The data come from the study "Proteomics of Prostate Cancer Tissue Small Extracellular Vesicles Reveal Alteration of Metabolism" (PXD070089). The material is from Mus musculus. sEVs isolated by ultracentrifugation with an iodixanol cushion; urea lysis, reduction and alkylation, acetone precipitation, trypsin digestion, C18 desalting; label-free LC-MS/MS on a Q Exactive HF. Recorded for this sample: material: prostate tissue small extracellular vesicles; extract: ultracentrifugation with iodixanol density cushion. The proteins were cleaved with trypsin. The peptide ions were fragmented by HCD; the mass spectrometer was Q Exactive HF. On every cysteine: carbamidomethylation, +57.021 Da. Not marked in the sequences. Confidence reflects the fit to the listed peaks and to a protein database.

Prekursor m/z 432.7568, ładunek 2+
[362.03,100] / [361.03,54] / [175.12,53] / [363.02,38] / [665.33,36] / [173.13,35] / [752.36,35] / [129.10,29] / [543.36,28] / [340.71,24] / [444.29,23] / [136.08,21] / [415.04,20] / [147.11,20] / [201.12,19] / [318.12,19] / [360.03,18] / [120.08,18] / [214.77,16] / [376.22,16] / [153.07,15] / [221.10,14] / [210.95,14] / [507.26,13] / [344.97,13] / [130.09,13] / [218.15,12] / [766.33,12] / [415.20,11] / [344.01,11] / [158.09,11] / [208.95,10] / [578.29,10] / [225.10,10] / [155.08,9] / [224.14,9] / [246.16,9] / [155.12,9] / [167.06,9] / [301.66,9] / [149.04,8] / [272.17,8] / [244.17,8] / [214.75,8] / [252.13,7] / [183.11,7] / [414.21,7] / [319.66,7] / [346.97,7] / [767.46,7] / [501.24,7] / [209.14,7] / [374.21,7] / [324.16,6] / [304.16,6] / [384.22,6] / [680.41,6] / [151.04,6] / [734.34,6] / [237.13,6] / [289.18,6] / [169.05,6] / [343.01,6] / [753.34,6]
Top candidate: PSHVVVAR
Est. probability: 99%
Mods: none; Chemical formula: C38H65N13O10; Share of listed intensity explained: 16%; Bond coverage: 6 of 7; Source protein: Inhibitor of carbonic anhydrase (Inhca, Q9DBD0); Residues: 266-273; Species: Mus musculus; Order not shown by the fragments: none
Assigned peaks:
158.09	y1-17
175.12	y1
246.16	y2
340.71	y6^2
384.22	y7^2
444.29	y4
543.36	y5
680.41	y6